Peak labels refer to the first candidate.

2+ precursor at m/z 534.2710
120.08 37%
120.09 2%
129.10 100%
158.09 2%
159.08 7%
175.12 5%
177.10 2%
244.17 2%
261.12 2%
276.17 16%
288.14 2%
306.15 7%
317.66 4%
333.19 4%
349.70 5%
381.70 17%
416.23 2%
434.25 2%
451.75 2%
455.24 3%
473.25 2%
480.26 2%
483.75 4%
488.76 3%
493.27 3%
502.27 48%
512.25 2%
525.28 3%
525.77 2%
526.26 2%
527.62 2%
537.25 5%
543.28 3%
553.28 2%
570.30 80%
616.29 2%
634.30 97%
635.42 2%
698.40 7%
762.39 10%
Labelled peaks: 175.12 (y1), 333.19 (y3), 537.25 (y5), 634.30 (y6), 317.66 (y6++), 762.39 (y7), 381.70 (y7++), 455.24 (y8++), 483.75 (y9++), 159.08 (b2), 306.15 (b3), 158.09 (y1-NH3), 473.25 (y5-CH4SO), 616.29 (y6-H2O), 698.40 (y7-CH4SO), 349.70 (y7-CH4SO++), 288.14 (b3-H2O), 416.23 (b4-H2O), 570.30 (b6-H2O), 502.27 (precursor-CH4SO++), 276.17 (int(FK)), 120.08 (Imm-F)
First choice: TGFKPGM(+15.99)SAR
Estimated confidence: 90%
Alternative assignments: TGFKP(+15.99)GMSAR - 5%
PTMs: oxidation on M7 | Formula: C45H74N14O14S | Calculated mass: 1066.5230 Da | Intensity explained: 73% | Cleavages seen: 7 of 9 | From protein: Iron-sulfur cluster carrier protein (C3Y92_04265, A0A4P6HIV9) | Residues: 77-86 | Observed mass: 1066.527 Da | Cleavage: one end was not made by the enzyme | Order taken from the database: G6-M7, S8-A9

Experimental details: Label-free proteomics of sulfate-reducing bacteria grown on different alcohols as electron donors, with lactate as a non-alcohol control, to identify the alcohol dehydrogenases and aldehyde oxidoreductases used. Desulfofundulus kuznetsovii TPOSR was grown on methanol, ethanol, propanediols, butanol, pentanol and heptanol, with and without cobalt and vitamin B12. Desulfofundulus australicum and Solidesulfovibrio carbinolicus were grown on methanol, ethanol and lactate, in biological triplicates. Conditions of this sample: material: cells; genotype: wild type; treatment: electron donor: ethanol; dose: 20 mM; medium: sulfate basal medium with cobalt and vitamin B12; time: mid-exponential phase. The proteins underwent trypsin digestion. Instrument: Orbitrap Exploris 480 (fragmentation by HCD).